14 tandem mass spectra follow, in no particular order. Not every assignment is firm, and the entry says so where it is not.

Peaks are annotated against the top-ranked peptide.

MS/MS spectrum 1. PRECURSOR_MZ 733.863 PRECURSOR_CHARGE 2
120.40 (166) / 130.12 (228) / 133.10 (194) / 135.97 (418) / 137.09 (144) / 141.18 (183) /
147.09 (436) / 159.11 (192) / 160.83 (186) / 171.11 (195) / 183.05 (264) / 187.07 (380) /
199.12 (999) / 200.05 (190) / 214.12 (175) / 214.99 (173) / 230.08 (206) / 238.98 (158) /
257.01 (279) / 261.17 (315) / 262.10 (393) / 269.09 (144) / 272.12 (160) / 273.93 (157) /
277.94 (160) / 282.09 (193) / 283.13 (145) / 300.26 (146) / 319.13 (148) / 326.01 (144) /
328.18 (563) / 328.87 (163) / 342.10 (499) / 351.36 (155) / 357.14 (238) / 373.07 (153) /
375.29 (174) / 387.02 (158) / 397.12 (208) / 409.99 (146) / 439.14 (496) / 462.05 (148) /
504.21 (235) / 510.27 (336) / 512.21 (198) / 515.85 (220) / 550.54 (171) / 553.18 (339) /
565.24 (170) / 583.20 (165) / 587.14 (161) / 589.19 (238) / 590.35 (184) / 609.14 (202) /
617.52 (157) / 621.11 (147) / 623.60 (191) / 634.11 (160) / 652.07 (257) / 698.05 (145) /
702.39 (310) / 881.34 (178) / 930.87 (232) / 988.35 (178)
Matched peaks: none made
Proposed peptides: no peptide assigned
Observed mass: 1465.711 Da

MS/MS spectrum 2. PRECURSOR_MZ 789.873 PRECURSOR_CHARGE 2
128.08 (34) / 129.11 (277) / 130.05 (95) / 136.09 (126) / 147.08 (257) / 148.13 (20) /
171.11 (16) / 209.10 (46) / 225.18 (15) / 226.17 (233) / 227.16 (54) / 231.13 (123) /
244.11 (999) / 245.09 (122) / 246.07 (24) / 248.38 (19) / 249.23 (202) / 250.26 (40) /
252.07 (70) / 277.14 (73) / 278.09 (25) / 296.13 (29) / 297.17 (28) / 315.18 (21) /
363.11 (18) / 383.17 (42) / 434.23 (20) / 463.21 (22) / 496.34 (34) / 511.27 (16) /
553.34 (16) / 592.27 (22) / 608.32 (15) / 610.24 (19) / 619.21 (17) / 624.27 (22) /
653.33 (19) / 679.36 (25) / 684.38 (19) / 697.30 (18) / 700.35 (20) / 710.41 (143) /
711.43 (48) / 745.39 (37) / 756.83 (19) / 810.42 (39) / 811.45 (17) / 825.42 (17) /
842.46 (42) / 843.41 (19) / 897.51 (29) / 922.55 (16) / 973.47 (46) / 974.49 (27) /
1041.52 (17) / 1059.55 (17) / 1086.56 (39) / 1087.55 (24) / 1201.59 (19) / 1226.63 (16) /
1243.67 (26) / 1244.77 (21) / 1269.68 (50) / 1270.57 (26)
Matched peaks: none made
Proposed peptides: not identified
Observed mass: 1577.731 Da

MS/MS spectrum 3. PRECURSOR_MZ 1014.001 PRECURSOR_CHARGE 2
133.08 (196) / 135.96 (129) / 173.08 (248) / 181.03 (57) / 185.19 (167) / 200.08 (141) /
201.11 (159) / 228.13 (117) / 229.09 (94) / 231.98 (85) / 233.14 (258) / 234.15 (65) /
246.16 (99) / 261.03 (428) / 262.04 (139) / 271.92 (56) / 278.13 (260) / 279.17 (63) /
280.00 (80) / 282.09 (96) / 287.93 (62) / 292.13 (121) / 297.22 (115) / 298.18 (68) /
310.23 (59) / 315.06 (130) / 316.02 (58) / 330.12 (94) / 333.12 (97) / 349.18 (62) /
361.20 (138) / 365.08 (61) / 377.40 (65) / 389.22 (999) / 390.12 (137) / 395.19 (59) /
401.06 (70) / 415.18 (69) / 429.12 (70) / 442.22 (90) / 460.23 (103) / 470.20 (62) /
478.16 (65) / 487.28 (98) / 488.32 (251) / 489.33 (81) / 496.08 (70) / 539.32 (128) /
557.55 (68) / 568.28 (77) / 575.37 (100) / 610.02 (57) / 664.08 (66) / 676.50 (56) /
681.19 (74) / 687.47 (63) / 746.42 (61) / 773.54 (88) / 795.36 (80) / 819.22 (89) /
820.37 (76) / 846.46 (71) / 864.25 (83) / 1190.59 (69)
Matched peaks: none made
Proposed peptides: unknown
Observed mass: 2025.987 Da

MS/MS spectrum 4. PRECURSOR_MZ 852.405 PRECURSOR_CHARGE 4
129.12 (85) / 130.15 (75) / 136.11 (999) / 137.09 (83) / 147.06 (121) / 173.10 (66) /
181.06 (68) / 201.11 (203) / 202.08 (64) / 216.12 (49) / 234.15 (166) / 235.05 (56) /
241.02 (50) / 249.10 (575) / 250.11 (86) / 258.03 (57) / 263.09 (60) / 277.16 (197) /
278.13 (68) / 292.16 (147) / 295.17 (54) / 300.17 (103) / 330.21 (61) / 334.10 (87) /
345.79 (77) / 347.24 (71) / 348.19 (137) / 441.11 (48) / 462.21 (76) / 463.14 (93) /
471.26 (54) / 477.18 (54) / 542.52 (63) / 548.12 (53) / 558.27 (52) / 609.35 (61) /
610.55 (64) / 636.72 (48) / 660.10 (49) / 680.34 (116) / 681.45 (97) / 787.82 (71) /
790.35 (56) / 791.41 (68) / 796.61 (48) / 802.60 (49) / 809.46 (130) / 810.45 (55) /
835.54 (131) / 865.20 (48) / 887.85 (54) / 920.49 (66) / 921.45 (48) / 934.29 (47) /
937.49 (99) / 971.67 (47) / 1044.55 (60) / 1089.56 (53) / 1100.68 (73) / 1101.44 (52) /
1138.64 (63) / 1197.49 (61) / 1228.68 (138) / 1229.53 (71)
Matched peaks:
147.06,y1
234.15,y2
347.24,y3
462.21,y4
609.35,y5
680.34,y6
809.46,y7
937.49,y8
1100.68,y9
1228.68,y11
277.16,b2
348.19,b3
477.18,b4
129.12,y1-H2O
216.12,y2-H2O
791.41,y7-H2O
558.27,b5-H2O
249.10,a2
136.11,immonium Y
810.45,y7 iso1
1229.53,y11 iso1
Proposed peptides: {"YLAEVAC(+57.02)GDDRKQTIENSQGAYQEAFDISK": "99%"}
Modifications: carbamidomethylation on C7; Chemical formula: C145H224N40O53S; Theoretical neutral mass: 3405.5783 Da; Cleavages seen: 13 of 29; Observed mass: 3405.591 Da; Stretches of unproven order: Y1-L2, V5-Q19, G20-A21

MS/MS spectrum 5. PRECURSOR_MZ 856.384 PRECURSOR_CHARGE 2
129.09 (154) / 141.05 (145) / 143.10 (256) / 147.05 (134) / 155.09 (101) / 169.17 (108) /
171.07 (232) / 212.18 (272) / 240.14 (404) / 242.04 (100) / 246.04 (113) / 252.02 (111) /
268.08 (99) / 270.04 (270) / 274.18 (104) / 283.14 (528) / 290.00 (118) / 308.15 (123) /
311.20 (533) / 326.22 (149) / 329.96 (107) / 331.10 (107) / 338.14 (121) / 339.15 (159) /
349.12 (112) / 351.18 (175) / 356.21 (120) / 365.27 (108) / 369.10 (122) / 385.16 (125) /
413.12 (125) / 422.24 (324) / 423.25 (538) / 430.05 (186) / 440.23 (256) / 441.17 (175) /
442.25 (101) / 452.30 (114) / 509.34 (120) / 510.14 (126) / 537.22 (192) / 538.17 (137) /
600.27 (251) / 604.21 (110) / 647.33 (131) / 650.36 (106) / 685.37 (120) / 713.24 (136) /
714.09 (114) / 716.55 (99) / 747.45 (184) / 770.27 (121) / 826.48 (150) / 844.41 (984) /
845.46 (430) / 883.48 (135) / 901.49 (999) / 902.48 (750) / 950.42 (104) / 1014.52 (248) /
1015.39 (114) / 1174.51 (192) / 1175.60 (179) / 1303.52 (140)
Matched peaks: none made
Proposed peptides: none found
Observed mass: 1710.753 Da

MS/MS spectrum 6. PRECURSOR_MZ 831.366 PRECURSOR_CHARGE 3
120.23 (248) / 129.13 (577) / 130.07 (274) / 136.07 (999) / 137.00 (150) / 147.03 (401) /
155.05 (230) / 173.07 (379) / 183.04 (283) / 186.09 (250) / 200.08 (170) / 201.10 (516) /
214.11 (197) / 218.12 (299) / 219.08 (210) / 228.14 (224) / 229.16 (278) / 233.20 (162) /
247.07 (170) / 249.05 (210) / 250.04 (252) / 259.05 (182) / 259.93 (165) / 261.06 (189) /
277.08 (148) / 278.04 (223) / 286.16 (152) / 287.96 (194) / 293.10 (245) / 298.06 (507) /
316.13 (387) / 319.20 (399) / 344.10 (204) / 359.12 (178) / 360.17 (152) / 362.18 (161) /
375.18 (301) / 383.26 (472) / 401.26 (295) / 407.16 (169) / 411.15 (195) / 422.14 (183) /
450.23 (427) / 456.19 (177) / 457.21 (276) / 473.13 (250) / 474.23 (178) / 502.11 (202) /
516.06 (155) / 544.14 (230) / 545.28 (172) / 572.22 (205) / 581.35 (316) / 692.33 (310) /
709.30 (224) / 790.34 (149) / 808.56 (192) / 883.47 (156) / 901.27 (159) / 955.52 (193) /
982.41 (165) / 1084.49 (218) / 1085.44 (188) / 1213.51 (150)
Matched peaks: none made
Proposed peptides: none found
Observed mass: 2491.076 Da

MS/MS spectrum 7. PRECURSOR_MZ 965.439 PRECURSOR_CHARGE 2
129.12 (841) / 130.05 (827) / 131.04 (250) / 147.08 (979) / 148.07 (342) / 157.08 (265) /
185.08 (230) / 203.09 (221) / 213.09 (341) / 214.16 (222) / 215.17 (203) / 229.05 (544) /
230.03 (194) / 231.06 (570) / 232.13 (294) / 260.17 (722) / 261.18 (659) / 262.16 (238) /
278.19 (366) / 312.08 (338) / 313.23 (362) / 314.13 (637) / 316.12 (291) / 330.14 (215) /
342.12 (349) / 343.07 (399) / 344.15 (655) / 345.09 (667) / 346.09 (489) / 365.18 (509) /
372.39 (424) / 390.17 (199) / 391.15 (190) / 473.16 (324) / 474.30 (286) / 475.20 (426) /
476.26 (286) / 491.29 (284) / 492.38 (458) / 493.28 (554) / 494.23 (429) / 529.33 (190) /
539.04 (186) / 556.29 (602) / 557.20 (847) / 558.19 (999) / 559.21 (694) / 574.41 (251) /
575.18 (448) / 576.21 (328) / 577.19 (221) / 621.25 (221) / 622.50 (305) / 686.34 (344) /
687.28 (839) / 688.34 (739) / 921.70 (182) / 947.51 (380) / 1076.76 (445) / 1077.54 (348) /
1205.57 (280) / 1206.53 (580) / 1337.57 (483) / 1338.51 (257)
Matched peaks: none made
Proposed peptides: no confident match
Observed mass: 1928.863 Da

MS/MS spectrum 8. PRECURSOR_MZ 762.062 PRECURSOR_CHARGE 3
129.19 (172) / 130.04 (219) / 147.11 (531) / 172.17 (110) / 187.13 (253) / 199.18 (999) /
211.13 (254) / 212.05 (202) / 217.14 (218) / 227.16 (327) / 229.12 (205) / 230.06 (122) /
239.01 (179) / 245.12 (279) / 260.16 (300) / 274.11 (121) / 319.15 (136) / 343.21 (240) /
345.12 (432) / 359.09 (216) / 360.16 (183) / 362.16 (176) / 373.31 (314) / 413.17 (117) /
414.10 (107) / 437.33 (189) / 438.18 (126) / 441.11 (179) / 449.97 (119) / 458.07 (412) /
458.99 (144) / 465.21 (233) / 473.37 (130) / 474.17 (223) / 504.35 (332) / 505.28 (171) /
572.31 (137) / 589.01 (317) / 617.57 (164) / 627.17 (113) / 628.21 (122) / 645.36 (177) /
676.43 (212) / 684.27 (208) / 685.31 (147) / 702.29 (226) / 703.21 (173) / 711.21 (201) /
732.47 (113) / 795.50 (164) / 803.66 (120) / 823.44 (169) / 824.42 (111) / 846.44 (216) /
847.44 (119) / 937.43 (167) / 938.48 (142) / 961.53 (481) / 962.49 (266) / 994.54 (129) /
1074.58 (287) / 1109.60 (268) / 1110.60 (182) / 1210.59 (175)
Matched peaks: none made
Proposed peptides: unidentified
Observed mass: 2283.164 Da

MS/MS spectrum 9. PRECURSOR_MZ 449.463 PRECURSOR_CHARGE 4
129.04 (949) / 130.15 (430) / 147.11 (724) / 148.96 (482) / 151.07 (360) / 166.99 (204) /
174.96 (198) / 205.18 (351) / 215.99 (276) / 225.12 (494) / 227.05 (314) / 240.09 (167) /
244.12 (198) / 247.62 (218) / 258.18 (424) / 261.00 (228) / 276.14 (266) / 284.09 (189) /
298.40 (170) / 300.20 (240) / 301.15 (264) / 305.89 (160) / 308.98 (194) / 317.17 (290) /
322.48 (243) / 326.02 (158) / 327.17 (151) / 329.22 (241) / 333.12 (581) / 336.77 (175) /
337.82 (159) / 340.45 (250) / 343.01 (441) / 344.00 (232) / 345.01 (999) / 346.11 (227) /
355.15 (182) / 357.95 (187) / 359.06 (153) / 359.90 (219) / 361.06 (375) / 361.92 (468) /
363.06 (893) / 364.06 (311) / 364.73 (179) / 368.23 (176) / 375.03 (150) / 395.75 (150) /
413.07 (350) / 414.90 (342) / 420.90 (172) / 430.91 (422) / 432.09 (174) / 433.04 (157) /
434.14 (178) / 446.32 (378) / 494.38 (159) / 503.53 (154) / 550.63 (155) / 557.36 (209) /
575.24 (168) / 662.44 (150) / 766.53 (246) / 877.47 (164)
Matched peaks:
147.11,y1
276.14,y2
333.12,y3
446.32,y4
395.75,y7(2+)
317.17,b2
575.24,b4
877.47,b7
503.53,b8(2+)
129.04,y1-H2O
Proposed peptides: {"C(+57.02)REESSKQESQLGEK": "99%"}
Modifications: carbamidomethylation on C1; Chemical formula: C70H119N23O30S; Theoretical neutral mass: 1793.8214 Da; Cleavages seen: 8 of 14; Observed mass: 1793.823 Da; Stretches of unproven order: C1-R2, S5-K7, E9-Q11

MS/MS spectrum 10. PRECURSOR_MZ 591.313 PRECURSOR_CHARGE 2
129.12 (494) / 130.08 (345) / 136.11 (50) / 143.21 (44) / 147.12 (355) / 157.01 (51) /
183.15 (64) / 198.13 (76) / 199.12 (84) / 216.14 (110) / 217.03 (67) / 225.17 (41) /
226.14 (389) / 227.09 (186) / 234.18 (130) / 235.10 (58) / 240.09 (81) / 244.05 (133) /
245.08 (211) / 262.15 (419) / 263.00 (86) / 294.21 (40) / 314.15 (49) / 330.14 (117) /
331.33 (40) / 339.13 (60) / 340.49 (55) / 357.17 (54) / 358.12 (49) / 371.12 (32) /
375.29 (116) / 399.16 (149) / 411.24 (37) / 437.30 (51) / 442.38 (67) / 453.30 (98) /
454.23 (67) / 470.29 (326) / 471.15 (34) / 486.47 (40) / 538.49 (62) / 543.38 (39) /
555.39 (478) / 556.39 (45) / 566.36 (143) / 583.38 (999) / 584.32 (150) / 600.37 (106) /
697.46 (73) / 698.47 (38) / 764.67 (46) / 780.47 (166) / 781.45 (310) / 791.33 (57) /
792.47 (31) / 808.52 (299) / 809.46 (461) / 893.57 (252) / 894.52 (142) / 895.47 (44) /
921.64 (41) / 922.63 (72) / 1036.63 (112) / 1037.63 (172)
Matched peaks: none made
Proposed peptides: unassigned
Observed mass: 1180.611 Da

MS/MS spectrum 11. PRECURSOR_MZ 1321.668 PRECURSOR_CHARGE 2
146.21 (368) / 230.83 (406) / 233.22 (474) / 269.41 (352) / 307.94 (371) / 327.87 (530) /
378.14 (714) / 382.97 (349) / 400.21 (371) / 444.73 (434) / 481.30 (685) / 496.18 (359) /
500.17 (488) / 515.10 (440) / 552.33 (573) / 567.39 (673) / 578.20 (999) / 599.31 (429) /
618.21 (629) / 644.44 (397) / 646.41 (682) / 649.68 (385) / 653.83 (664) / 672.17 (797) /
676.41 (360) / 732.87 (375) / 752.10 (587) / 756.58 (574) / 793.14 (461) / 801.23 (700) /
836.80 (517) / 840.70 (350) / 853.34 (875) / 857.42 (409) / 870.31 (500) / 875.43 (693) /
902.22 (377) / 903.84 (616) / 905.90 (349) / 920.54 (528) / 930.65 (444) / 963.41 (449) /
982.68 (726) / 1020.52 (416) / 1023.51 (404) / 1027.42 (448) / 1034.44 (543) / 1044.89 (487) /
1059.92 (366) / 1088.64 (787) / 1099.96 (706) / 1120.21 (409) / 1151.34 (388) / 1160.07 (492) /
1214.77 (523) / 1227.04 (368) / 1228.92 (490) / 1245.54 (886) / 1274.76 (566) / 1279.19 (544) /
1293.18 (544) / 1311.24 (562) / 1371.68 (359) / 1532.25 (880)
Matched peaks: none made
Proposed peptides: not identified
Observed mass: 2641.321 Da

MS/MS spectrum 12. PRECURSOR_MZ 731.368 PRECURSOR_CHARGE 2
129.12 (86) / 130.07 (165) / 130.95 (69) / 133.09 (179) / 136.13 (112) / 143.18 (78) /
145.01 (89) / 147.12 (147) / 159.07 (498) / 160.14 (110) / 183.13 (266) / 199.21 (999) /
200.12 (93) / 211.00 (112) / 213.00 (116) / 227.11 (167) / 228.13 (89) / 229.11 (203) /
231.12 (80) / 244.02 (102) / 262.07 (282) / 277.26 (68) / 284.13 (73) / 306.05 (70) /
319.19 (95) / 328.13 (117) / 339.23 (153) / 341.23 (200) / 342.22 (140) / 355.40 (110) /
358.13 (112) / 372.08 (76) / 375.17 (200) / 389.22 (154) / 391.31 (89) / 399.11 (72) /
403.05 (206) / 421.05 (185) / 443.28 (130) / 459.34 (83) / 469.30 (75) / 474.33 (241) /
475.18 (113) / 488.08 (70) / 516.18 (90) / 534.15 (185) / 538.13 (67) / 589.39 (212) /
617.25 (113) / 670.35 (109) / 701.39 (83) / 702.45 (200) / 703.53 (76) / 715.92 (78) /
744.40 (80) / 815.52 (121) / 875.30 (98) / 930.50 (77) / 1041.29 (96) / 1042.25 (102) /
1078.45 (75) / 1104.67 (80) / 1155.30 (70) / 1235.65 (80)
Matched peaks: none made
Proposed peptides: not identified
Observed mass: 1460.721 Da

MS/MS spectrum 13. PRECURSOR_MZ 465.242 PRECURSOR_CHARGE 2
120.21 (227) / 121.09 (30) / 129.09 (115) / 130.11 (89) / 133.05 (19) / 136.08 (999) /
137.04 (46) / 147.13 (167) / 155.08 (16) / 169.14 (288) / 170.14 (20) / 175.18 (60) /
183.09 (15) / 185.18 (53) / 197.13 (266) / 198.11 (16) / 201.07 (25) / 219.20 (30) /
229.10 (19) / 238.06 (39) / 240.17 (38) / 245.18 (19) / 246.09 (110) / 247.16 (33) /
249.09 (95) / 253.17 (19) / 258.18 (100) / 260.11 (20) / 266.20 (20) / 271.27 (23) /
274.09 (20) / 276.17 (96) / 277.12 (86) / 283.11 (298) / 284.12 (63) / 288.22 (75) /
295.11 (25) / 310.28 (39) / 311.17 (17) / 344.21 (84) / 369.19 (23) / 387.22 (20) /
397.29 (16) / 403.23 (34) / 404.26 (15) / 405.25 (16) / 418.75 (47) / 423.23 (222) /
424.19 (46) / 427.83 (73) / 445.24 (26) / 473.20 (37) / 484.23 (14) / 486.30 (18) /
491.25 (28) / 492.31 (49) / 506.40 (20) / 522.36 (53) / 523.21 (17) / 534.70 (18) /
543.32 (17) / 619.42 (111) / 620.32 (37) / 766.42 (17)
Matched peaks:
147.13,y1
276.17,y2
423.23,y3
522.36,y4
619.42,y5
310.28,y5(2+)
129.09,y1-H2O
258.18,y2-H2O
283.11,a2
120.21,immonium F
424.19,y3 iso1
523.21,y4 iso1
620.32,y5 iso1
Proposed peptides: {"YFPVFEK": "95%"}
Modifications: none; Chemical formula: C48H64N8O11; Theoretical neutral mass: 928.4695 Da; Cleavages seen: 5 of 6; Observed mass: 928.469 Da; Stretches of unproven order: Y1-F2

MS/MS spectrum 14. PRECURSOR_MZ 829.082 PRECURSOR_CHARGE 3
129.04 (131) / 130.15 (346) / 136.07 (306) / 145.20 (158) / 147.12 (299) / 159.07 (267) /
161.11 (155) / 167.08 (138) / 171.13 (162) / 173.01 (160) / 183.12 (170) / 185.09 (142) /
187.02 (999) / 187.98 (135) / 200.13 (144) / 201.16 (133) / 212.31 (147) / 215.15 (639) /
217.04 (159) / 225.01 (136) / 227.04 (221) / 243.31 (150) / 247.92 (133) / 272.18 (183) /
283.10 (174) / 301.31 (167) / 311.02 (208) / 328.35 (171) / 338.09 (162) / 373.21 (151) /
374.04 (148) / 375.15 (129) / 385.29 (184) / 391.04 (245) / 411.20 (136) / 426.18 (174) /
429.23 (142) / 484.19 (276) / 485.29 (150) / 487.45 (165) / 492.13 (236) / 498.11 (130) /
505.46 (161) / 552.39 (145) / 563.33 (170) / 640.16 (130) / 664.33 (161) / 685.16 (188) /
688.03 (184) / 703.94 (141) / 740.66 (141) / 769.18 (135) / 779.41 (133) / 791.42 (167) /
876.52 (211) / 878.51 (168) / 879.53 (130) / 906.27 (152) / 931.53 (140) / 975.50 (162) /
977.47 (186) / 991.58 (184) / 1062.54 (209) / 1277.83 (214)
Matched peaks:
147.12,y1
484.19,y4
975.50,y9
1062.54,y10
215.15,b2
429.23,b4
130.15,y1-NH3
411.20,b4-H2O
991.58,b10-H2O
187.02,a2
136.07,immonium Y
Proposed peptides: {"DVLTSTYGATAETLSTSTTTHVTK": "90%"}
Modifications: none; Chemical formula: C105H173N27O42; Theoretical neutral mass: 2484.2231 Da; Cleavages seen: 6 of 23; Observed mass: 2484.224 Da; Stretches of unproven order: D1-V2, L3-T4, S5-L14, T16-T20, H21-T23

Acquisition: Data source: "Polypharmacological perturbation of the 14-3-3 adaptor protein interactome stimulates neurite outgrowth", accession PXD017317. Sampled organism(s): Rattus norvegicus. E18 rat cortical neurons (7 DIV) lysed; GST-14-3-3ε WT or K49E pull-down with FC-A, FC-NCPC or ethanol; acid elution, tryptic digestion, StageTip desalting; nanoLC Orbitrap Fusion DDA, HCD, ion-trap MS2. The enzyme used for digestion was trypsin. MS/MS acquired on Orbitrap Fusion. Expect fragment mass errors of up to 0.5 m/z.